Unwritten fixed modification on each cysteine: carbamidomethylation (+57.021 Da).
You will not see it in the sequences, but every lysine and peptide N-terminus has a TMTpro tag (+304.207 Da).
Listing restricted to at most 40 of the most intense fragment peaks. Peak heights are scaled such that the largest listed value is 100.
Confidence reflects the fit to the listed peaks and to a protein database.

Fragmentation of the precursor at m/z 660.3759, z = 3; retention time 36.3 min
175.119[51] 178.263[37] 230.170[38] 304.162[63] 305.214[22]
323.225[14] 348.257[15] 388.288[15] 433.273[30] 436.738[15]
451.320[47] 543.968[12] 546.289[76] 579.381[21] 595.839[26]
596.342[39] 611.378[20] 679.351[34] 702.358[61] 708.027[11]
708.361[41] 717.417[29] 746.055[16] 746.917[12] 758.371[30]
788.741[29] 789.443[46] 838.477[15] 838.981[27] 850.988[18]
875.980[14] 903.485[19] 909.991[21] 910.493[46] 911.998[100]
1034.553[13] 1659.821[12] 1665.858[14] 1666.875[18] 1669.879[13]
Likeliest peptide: QLQDKPDLEER
Posterior probability: 99%
PTMs: only the fixed ones
Theoretical neutral mass: 1978.0980 Da
Precursor error: +3.9 ppm
Matched intensity: 37%
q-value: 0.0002
Taxon: Mus musculus
Neutral mass: 1978.106 Da
Order not shown by the fragments: L2-D4, P6-D7, L8-E9
Interpreted peaks:
mz,ion
175.119,y1
304.162,y2
305.214,intact tag
433.273,b1
546.289,y4
595.839,y7++
611.378,b5++
717.417,b7++
758.371,y6
789.443,b4
838.477,b9++
838.981,b9++ iso1

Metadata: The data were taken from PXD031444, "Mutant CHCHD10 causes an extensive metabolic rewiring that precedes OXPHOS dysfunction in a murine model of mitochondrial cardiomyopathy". Sample species: Mus musculus. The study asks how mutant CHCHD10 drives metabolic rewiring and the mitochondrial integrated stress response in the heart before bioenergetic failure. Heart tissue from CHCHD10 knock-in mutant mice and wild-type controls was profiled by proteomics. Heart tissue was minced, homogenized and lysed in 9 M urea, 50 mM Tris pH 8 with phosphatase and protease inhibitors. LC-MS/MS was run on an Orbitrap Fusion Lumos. The sample: material: heart. Proteolysis was carried out with trypsin. The measurements used Orbitrap Fusion Lumos as the mass spectrometer and HCD for fragmentation.